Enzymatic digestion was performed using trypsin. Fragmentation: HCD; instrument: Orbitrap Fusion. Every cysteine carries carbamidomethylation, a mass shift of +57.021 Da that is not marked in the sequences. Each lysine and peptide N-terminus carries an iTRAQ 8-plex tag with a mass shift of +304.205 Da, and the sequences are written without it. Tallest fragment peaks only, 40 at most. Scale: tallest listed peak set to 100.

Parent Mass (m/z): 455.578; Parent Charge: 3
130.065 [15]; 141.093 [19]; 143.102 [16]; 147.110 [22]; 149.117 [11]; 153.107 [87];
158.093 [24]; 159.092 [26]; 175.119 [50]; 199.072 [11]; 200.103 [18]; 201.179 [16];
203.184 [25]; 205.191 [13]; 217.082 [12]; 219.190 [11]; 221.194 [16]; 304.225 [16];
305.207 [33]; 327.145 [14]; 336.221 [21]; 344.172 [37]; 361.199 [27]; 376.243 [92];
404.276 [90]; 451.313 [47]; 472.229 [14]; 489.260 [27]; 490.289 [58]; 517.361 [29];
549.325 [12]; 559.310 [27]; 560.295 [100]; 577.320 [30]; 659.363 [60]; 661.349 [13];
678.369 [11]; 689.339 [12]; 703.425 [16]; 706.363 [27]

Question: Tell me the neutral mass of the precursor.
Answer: Using (m/z − 1.00728) × 3, the mass is 1363.712 Da.

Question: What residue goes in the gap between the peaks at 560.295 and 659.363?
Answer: The spacing comes out at 99.068. That corresponds to valine (V), residue mass 99.068.

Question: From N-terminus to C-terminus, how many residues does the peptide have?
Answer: 9 amino acid residues.

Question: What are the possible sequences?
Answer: ANSEVAQWR [0.99]

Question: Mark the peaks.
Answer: 158.09 (y1-NH3), 159.09 (immonium W), 175.12 (y1), 199.07 (int(SE-H2O)), 200.10 (int(AQ)), 217.08 (int(SE)), 344.17 (y2-NH3), 361.20 (y2), 376.24 (b1), 472.23 (y3-NH3), 489.26 (y3), 490.29 (b2), 549.33 (a3), 559.31 (b3-H2O), 560.30 (y4), 577.32 (b3), 659.36 (y5), 678.37 (a4), 689.34 (b4-NH3), 706.36 (b4)

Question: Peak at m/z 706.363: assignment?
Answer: Ion b4 is the peak at m/z 706.363: the first 4 residues (ANSE), charge 1+.

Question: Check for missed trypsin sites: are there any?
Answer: There are none.

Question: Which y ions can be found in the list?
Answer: y1, y2, y3, y4 and y5.